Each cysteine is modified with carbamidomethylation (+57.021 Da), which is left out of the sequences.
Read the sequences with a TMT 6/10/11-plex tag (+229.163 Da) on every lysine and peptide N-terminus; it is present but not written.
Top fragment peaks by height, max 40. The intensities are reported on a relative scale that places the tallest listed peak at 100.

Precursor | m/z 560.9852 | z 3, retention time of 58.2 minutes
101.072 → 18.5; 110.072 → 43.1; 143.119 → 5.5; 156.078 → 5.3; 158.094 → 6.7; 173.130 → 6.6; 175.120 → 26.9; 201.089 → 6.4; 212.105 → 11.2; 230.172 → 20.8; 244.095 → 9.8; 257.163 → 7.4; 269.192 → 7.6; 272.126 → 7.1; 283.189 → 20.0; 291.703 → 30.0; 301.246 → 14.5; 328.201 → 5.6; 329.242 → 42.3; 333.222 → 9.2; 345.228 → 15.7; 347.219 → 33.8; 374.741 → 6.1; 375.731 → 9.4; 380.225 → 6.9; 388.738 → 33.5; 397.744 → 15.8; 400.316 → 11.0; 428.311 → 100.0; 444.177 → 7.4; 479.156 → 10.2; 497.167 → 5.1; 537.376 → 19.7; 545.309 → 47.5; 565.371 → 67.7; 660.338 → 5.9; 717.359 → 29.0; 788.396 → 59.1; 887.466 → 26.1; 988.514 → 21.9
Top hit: VVHQTVAGDAEAVR
Estimated probability: 99%
Modifications: only the fixed ones
Elemental formula: C69[13C]4H122N21[15N]O23
Theoretical neutral mass: 1679.9158 Da
Matched intensity: 86%
Backbone bonds with an ion: 11 of 13
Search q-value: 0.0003
From protein: TRAP transporter solute receptor, TAXI family (Dhaf_0619, B8FV39)
Fragment annotation: 101.072 = Imm-Q; 110.072 = Imm-H; 158.094 = y1-NH3; 175.120 = y1; 201.089 = internal-AE; 230.172 = intact tag; 244.095 = internal-AGD; 257.163 = y2-NH3; 272.126 = internal-AEA; 283.189 = b3++; 301.246 = a1; 328.201 = y3-NH3; 329.242 = b1; 345.228 = y3; 347.219 = b4++; 388.738 = b5-H2O++; 397.744 = b5++; 400.316 = a2; 428.311 = b2; 537.376 = a3; 545.309 = y5; 565.371 = b3; 660.338 = y6; 717.359 = y7; 788.396 = y8; 887.466 = y9; 988.514 = y10

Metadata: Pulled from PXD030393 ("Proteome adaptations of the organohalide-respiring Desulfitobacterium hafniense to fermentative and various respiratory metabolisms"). The sample is from Desulfitobacterium hafniense DCB-2. Conditions of this sample: strain: DCB-2; material: cells; extract: OFF-Gel peptide fraction; fraction: 05. The sample was digested using trypsin. Spectra from Orbitrap Fusion Lumos, fragmentation method HCD.